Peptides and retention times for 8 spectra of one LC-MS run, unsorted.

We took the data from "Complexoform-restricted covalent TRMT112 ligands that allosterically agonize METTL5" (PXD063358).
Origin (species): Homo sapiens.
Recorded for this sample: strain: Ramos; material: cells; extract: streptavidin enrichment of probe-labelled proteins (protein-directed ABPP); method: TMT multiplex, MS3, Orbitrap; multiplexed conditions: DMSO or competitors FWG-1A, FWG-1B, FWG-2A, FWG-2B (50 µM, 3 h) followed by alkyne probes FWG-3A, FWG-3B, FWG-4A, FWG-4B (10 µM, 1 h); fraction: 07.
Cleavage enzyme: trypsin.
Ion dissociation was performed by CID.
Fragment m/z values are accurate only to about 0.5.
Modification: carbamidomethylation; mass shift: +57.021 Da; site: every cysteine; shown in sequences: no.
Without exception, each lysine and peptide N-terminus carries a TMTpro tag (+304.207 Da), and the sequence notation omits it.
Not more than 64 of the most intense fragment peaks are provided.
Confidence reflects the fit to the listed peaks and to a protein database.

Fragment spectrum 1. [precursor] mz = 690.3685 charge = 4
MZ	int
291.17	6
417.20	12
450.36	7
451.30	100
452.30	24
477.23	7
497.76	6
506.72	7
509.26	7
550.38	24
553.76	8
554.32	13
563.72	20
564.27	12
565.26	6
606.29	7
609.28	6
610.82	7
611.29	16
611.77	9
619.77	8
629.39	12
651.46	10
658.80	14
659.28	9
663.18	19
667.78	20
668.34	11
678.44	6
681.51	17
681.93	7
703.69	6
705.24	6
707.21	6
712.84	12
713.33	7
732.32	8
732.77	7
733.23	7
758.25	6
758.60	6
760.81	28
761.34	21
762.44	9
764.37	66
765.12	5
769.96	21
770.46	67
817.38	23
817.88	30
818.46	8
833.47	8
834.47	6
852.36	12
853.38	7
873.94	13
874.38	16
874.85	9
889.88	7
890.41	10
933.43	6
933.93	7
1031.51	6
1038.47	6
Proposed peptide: ITENASDADLWLLNSCTVK [high, 99%]
Peak annotations: 451.30 is y1; 550.38 is y2; 651.46 is y3; 712.84 is y9^2+; 833.47 is b5; 611.29 is b9^2+; 667.78 is b10^2+; 817.38 is b12^2+; 874.38 is b13^2+; 658.80 is b10-18^2+; 452.30 is y1 M+1
RT (min): 121.6

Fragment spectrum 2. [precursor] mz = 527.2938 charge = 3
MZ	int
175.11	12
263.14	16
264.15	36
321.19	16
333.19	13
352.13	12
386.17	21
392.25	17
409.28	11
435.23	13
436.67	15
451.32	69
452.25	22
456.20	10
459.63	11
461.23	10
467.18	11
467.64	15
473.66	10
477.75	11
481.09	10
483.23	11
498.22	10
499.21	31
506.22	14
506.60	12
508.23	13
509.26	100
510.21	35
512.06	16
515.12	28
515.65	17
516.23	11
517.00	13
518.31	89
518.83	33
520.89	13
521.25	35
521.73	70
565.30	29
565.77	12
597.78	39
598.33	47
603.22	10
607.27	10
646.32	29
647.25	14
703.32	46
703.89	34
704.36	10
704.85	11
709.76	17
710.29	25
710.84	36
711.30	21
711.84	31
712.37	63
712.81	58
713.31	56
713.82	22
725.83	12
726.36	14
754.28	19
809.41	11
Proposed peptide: RYFYLFPNR [fairly high, 90%]
Peak annotations: 175.11 is y1; 386.17 is y3; 809.41 is y6; 461.23 is b1; 598.33 is b6^2+; 703.32 is b8^2+; 646.32 is y5 or b7^2+; 521.25 is p-18^3+
RT (min): 68.0

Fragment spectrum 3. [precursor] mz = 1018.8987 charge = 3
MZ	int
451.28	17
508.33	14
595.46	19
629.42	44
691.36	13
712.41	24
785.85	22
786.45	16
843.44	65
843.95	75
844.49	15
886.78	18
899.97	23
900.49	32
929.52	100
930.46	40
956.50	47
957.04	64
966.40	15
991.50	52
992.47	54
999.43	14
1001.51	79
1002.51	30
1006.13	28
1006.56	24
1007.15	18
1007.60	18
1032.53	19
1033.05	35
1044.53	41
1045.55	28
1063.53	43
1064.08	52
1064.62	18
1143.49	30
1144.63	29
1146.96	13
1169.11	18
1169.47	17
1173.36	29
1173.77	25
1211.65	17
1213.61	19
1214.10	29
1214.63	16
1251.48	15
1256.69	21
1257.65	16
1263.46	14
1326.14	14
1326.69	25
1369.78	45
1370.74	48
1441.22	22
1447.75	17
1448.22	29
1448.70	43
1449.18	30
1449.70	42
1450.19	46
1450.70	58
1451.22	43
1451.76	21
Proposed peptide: VTELEDKFDLLVDANDVILER [high, 99%]
Peak annotations: 629.42 is y5; 929.52 is y8; 1044.53 is y9; 1143.49 is y10; 1256.69 is y11; 1369.78 is y12; 1033.05 is y15^2+; 1211.65 is y18^2+; 1326.69 is y20^2+; 991.50 is b6; 712.41 is b7^2+; 843.95 is b9^2+; 900.49 is b10^2+; 957.04 is b11^2+; 1006.13 is b12^2+; 1064.08 is b13^2+; 1213.61 is b16^2+; 1263.46 is b17^2+; 930.46 is y8 M+1; 1045.55 is y9 M+1; 1257.65 is y11 M+1; 1370.74 is y12 M+1
RT (min): 164.6

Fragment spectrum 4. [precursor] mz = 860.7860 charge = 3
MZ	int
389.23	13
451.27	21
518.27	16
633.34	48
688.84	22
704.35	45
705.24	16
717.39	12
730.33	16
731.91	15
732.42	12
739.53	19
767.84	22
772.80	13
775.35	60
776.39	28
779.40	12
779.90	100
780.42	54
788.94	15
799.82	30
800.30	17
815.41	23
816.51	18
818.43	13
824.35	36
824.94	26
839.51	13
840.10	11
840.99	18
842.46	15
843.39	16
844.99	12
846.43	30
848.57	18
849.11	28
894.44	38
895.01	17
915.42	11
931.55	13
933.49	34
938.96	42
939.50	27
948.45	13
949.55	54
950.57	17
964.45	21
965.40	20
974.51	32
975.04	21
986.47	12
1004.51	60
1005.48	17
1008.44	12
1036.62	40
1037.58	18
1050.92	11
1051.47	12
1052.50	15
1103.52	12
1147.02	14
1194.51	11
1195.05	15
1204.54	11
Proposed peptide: VLSLTMSPDGATVASAAADETLR [high, 99%]
Peak annotations: 389.23 is y3; 518.27 is y4; 633.34 is y5; 704.35 is y6; 775.35 is y7; 846.43 is y8; 933.49 is y9; 1004.51 is y10; 1103.52 is y11; 1204.54 is y12; 772.80 is y16^2+; 717.39 is b4; 949.55 is b6; 1036.62 is b7; 688.84 is b11^2+; 739.53 is b12^2+; 788.94 is b13^2+; 824.35 is b14^2+; 938.96 is b17^2+; 974.51 is b18^2+; 1147.02 is b21^2+; 915.42 is y9-18; 986.47 is y10-18; 931.55 is b6-18; 779.90 is b13-18^2+; 815.41 is b14-18^2+; 894.44 is b16-18^2+; 705.24 is y6 M+1; 776.39 is y7 M+1; 950.57 is b6 M+1; 1005.48 is y10 M+1; 1037.58 is b7 M+1
RT (min): 116.4

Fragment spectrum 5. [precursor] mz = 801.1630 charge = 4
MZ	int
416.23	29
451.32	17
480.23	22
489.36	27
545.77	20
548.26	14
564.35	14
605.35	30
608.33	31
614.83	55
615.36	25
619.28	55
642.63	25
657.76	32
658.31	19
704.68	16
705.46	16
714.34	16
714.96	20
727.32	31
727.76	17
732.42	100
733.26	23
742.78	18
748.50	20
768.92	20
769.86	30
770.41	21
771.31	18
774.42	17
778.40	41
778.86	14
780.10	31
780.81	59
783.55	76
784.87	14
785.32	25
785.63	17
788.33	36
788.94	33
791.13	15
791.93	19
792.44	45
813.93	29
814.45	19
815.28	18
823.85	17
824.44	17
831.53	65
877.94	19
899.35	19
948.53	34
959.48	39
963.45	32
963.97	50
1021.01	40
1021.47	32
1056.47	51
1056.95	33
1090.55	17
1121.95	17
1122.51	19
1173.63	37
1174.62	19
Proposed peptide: ENALVQMADGNQAQLAM[Oxidation]SHLNGHK [high, 99%]
Peak annotations: 451.32 is y1; 813.93 is y12^2+; 877.94 is y13^2+; 963.97 is y15^2+; 1021.01 is y16^2+; 1056.47 is y17^2+; 1122.51 is y18^2+; 748.50 is y18^3+; 548.26 is b2; 619.28 is b3; 732.42 is b4; 831.53 is b5; 959.48 is b6; 1090.55 is b7; 788.33 is b12^2+; 823.85 is b13^2+; 714.34 is b4-18 or y10^2+; 733.26 is b4 M+1
RT (min): 64.9

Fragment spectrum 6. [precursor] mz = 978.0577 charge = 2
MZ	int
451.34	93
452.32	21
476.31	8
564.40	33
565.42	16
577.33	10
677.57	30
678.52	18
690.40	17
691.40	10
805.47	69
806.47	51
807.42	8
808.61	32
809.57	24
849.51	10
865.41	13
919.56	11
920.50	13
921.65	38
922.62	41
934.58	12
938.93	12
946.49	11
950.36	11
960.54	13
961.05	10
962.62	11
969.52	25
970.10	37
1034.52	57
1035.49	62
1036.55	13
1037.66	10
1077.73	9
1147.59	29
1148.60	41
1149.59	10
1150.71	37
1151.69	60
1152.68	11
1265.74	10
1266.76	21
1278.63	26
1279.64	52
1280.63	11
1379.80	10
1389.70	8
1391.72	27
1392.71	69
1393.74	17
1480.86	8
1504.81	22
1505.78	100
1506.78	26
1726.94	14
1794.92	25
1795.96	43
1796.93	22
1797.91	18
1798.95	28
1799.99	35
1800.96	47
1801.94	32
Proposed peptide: M[Oxidation]IENLLDLNQK [high, 99%]
Peak annotations: 451.34 is y1; 921.65 is y5; 1034.52 is y6; 1147.59 is y7; 808.61 is b4; 1504.81 is b10
RT (min): 97.0

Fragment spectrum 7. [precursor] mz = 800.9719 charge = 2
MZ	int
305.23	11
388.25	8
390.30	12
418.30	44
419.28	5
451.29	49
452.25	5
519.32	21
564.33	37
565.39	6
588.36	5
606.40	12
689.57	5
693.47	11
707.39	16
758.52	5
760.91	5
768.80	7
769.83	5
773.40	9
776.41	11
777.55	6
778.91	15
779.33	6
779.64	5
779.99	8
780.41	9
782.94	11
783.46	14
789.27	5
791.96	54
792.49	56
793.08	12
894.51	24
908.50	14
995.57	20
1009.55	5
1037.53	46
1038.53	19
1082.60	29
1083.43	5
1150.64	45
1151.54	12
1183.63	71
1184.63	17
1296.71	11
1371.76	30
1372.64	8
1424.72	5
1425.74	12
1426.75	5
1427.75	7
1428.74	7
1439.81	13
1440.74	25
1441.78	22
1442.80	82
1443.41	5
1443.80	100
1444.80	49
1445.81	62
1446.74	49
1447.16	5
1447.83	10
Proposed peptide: LTSTSNELK [high, 99%]
Peak annotations: 451.29 is y1; 564.33 is y2; 693.47 is y3; 894.51 is y5; 995.57 is y6; 1082.60 is y7; 1183.63 is y8; 418.30 is b1; 519.32 is b2; 606.40 is b3; 707.39 is b4; 908.50 is b6; 1037.53 is b7; 1150.64 is b8; 588.36 is b3-18; 776.41 is b5-18; 390.30 is a1; 1009.55 is a7; 791.96 is p-18^2+; 419.28 is b1 M+1; 452.25 is y1 M+1; 565.39 is y2 M+1; 777.55 is b5-18 M+1; 1038.53 is b7 M+1; 1083.43 is y7 M+1; 1151.54 is b8 M+1; 1184.63 is y8 M+1
RT (min): 43.5

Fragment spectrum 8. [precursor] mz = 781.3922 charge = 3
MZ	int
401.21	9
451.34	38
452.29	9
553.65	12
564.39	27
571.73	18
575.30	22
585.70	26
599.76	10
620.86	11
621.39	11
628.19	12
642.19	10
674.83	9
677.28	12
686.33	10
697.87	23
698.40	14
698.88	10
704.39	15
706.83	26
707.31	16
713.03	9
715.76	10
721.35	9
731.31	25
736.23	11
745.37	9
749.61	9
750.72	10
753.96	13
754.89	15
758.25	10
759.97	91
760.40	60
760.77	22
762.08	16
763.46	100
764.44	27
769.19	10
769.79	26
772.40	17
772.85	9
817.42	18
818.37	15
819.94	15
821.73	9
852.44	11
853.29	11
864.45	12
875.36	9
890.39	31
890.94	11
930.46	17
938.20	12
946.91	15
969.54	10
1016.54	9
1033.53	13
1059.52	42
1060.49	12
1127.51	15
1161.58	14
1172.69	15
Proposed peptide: YSSM[Oxidation]EDHLEILEWTLR [high, 99%]
Peak annotations: 575.30 is y4; 704.39 is y5; 817.42 is y6; 930.46 is y7; 1059.52 is y8; 1172.69 is y9; 713.03 is y11^2+; 938.20 is y15^2+; 585.70 is b7^2+; 706.83 is b9^2+; 763.46 is b10^2+; 819.94 is b11^2+; 686.33 is y5-18; 890.39 is a5; 642.19 is b8^2+ or b3; 1060.49 is y8 M+1
RT (min): 102.9